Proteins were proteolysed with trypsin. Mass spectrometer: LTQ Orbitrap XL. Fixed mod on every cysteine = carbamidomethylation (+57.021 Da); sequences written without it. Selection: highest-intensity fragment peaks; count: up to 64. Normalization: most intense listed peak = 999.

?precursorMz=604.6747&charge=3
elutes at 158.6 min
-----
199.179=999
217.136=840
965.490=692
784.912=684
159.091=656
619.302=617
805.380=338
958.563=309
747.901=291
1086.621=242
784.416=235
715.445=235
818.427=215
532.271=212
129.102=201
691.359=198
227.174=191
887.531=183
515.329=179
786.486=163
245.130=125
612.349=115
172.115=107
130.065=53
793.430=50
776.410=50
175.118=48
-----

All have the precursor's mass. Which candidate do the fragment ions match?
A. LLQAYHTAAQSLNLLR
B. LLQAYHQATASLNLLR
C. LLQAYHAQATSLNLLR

The answer is LLQAYHQATASLNLLR, option B.

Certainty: high
Labelled peaks:
175.118,y1
515.329,y4
715.445,y6
786.486,y7
887.531,y8
958.563,y9
1086.621,y10
612.349,y11^2
793.430,y14^2
227.174,b2
784.416,y14-H2O^2
784.912,y14-NH3^2
199.179,a2